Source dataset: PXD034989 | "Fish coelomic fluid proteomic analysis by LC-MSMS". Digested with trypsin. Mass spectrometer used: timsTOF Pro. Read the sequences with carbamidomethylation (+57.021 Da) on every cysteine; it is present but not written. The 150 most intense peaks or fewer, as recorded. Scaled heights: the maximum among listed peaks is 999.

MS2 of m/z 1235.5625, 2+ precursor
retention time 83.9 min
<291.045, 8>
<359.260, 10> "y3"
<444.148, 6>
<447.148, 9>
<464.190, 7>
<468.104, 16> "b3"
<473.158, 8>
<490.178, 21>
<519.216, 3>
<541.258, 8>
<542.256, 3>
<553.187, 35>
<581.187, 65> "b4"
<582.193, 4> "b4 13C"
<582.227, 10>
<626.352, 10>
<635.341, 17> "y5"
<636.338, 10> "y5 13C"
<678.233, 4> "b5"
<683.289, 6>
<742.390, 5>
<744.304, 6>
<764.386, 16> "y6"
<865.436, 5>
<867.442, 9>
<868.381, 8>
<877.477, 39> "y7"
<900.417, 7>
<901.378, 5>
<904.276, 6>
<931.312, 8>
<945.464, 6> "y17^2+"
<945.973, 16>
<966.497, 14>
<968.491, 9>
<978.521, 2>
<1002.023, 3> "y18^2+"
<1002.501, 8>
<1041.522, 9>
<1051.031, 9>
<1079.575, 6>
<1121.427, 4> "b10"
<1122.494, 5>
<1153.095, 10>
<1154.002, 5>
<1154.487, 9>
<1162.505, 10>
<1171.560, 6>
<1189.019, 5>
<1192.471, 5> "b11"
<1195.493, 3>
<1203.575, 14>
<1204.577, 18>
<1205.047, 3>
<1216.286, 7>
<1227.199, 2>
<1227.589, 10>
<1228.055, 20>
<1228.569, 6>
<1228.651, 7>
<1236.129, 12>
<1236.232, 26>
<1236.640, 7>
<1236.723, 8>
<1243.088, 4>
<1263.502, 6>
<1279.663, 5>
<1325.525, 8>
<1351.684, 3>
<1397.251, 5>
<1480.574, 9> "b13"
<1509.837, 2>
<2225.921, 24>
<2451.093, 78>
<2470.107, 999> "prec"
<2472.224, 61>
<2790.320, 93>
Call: CM(ox)CLPGTEGVACQIIEM(ox)ELVK - highly likely, 90%
Mods: oxidation on M2 and oxidation on M17
Calculated mass: 2469.1082 Da
Error: +0.9 ppm
Explained intensity: 62%
Backbone bonds with an ion: 10 of 20
Precursor neutral mass: 2469.110 Da
Order not shown by the fragments: C1-C3, G6-V10, C12-Q13, M17-E18, L19-K21